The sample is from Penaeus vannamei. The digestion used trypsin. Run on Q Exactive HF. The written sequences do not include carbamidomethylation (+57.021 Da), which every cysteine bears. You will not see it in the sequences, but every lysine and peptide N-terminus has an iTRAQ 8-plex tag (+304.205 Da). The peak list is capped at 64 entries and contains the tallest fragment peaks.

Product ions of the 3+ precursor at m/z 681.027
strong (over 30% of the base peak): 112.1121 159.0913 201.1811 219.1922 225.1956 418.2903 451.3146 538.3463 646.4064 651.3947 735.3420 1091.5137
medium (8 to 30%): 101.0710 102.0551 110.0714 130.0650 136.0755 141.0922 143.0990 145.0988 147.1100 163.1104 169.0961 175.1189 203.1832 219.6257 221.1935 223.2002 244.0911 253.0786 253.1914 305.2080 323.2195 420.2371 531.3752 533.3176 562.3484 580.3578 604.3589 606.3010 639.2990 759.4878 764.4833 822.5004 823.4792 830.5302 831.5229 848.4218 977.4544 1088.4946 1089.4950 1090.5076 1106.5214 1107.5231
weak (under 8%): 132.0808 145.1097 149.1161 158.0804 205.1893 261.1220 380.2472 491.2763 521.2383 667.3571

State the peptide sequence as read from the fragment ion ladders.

With m/z 681.027 and charge 3+, the precursor has a neutral mass of 2040.059 Da.

Here is the y series, read from the C-terminus and starting from water plus a proton (19.018):
y1 451.3146: +432.2968 = K(+304.21)
y2 580.3578: +129.0432 = E
y3 651.3947: +71.0369 = A
y4 764.4833: +113.0886 = L/I
Spacing between the final y ion and MH+: 1276.58 = a stretch that the mass alone does not identify

b ladder, read from the N-terminal end, beginning with a proton (1.007):
b1 420.2371: +419.2298 = D with the terminal +304.21
b2 491.2763: +71.0392 = A
b3 606.3010: +115.0247 = D
b4 735.3420: +129.0410 = E
b5 848.4218: +113.0798 = L/I
b6 977.4544: +129.0326 = E
b7 1091.5137: +114.0593 = N

The complement of y 764.4833 lies 186.08 from b 1091.5137: W

matched_peptide = DADEIENWIAEK; calculated_mass = 2040.063 Da. Caveat: nothing in these steps tells L from I.

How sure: 0.99
Peak assignments: 102.0551 is E immonium, 159.0913 is W immonium, 420.2371 is b1, 451.3146 is y1, 491.2763 is b2, 562.3484 is y2-H2O, 580.3578 is y2, 606.3010 is b3, 651.3947 is y3, 735.3420 is b4, 764.4833 is y4, 848.4218 is b5, 977.4544 is b6, 1091.5137 is b7